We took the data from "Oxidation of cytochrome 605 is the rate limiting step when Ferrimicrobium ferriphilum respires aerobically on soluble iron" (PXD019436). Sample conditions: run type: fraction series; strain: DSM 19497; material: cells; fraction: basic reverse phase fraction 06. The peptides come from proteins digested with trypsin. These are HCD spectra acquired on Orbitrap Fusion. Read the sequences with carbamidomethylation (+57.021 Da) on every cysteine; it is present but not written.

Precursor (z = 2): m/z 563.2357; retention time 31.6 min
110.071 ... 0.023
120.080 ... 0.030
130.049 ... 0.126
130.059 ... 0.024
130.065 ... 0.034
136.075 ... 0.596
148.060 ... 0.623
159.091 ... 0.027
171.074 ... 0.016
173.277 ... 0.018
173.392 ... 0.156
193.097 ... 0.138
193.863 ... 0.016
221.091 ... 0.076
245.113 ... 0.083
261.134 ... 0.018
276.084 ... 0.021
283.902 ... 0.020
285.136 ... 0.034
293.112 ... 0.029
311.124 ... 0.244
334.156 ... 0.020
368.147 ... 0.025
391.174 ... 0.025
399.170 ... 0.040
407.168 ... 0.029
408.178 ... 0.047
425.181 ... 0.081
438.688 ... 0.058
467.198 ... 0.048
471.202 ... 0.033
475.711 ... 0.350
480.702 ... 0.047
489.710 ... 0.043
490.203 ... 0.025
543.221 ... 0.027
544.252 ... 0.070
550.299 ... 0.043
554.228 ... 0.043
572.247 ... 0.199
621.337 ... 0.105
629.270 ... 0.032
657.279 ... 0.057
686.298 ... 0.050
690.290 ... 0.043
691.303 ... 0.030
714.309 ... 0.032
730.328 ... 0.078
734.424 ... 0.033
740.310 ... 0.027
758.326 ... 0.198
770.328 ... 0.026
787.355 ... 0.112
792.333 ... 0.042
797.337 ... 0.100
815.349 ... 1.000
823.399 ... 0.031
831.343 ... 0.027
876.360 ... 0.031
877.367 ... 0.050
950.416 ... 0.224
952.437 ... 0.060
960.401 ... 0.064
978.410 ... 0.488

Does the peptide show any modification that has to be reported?
No, there is none to report.

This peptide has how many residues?
The peptide has 9 residues.

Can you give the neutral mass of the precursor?
It comes to 1124.457 Da, via (m/z − 1.00728) × 2.

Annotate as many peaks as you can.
{"y(1) +E": 148.060, "y(2) +Y": 311.124, "y(3) +G": 368.147, "y(4) +W": 554.228, "b(4)": 425.181, "b(5) +F": 572.247, "b(6) +W": 758.326, "b(7) +G": 815.349, "b(7) 2+": 408.178, "b(8) +Y": 978.410, "b(8) 2+": 489.710, "y(1)-H2O": 130.049, "y(2)-H2O": 293.112, "b(4)-H2O": 407.168, "b(6)-H2O": 740.310, "b(7)-H2O": 797.337, "b(7)-H2O 2+": 399.170, "b(8)-H2O": 960.401, "b(8)-H2O 2+": 480.702, "a(5)": 544.252, "a(6)": 730.328, "a(7)": 787.355, "a(8)": 950.416, "internal-GY-CO": 193.097, "internal-GY": 221.091, "internal-HF": 285.136, "internal-FW": 334.156, "internal-FWG": 391.174, "internal-GEHF": 471.202, "immonium H": 110.071, "immonium F": 120.080, "immonium Y": 136.075, "immonium W": 159.091}

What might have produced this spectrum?
1. TGEHFWGYE, near certain

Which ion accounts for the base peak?
m/z: 815.349 | Ion: b(7) | Description: the first 7 residues (TGEHFWG), charge 1+